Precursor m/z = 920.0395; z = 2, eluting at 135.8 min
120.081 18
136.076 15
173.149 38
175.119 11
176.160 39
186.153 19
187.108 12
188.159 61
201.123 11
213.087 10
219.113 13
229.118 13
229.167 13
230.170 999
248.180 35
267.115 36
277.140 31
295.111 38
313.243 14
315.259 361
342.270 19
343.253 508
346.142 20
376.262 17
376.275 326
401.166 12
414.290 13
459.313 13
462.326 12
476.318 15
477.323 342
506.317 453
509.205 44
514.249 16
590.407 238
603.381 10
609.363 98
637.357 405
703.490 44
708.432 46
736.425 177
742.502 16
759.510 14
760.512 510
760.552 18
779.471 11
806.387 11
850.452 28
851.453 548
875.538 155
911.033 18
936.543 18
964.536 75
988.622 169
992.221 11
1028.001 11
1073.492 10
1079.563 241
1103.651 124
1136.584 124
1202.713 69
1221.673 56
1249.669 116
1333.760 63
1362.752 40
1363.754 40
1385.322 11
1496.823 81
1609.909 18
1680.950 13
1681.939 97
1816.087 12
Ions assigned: 136.08 (immonium Y) | 201.12 (int(DI-CO)) | 229.12 (int(DI)) | 230.17 (whole tag) | 267.12 (int(YM-CO)) | 295.11 (int(YM)) | 315.26 (a1) | 343.25 (b1) | 346.14 (int(MVD)) | 376.28 (y1) | 401.17 (int(DIDG)) | 459.31 (y2-H2O) | 477.32 (y2) | 506.32 (b2) | 509.21 (int(YMVD)) | 590.41 (y3) | 609.36 (a3) | 637.36 (b3) | 703.49 (y4) | 708.43 (a4) | 736.43 (b4) | 742.50 (y5-H2O) | 760.51 (y5) | 851.45 (b5) | 875.54 (y6) | 911.03 (precursor-H2O(2+)) | 936.54 (a6) | 964.54 (b6) | 988.62 (y7) | 1079.56 (b7) | 1103.65 (y8) | 1136.58 (b8) | 1202.71 (y9) | 1221.67 (a9) | 1249.67 (b9) | 1333.76 (y10) | 1362.75 (b10) | 1363.75 (b10 13C) | 1496.82 (y11)
Candidate: (+229.16)-IYMVDIDGLLTK(+229.16)
Conf.: 0.99
Modified residues: a TMT 6/10/11-plex tag on the N-terminus and a TMT 6/10/11-plex tag on K12
Elemental formula: C79[13C]8H145N15[15N]2O23S
Calculated mass: 1838.0629 Da
Explained intensity: 91%
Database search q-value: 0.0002
Taxon: Drosophila melanogaster

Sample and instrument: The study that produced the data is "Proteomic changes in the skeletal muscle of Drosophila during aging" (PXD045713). The biological source of the sample is Drosophila melanogaster. Sample conditions: run type: fraction series; strain: w1118; material: thorax (skeletal muscle), male; mixed conditions: age 1 week and 8 weeks; fraction: 10. The proteins had been digested by trypsin. Tandem mass spectra were obtained on Orbitrap Fusion by means of HCD fragmentation.